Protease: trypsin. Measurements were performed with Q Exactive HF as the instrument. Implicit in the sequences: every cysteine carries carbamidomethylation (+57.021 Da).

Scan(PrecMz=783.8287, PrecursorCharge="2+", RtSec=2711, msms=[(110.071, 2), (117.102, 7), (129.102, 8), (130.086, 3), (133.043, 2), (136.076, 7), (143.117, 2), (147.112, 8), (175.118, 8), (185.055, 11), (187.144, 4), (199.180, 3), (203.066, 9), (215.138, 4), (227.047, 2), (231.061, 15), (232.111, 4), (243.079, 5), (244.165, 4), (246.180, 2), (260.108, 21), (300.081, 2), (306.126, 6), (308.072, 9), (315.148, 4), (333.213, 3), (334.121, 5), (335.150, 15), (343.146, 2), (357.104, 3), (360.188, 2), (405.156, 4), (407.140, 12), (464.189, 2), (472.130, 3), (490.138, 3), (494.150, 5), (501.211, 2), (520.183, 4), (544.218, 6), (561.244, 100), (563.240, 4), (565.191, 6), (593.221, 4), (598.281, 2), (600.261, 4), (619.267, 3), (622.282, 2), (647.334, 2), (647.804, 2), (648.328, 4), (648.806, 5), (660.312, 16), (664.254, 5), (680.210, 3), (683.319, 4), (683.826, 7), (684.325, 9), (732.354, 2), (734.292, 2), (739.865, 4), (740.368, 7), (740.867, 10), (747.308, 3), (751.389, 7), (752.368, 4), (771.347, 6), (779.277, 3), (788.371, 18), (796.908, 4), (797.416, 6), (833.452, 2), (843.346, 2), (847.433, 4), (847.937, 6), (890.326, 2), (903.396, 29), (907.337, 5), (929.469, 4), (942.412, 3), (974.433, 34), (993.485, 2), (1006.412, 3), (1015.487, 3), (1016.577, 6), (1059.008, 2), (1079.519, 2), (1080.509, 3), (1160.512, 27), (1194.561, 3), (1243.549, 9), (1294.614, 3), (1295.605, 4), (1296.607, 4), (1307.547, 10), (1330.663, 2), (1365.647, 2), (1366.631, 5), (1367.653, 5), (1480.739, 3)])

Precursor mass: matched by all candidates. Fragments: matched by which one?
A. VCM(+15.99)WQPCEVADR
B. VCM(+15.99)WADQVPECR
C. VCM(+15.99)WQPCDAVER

Final answer: B, VCM(+15.99)WADQVPECR.

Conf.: 99%
Marked peaks: {"561.244": "y4", "974.433": "y8", "903.396": "y7", "1160.512": "y9", "260.108": "b2", "788.371": "y6", "660.312": "y5", "335.150": "y2", "407.140": "b3", "1307.547": "y10", "1243.549": "y10-CH4SO", "308.072": "int CM(+15.99)", "175.118": "y1", "565.191": "int CM(+15.99)WA", "306.126": "int M(+15.99)W-CO", "544.218": "y4-NH3", "771.347": "y6-NH3", "494.150": "int CM(+15.99)W", "334.121": "int M(+15.99)W", "907.337": "b7", "664.254": "b5", "405.156": "int M(+15.99)WA", "600.261": "b5-CH4SO", "520.183": "int M(+15.99)WAD", "593.221": "b4", "232.111": "a2", "1006.412": "b8", "942.412": "b8-CH4SO", "779.277": "b6", "133.043": "Imm-C(cam)", "464.189": "y3", "843.346": "b7-CH4SO", "501.211": "int WADQ", "734.292": "y11²⁺"}
Another precursor seems to contribute: DDSGDYTIIATNSCGKDQASVK (3+), giving y1 147.112, b2 231.061, y2 246.180, y3 333.213, b5 490.138, y6 647.334, y10 1079.519, y13 1365.647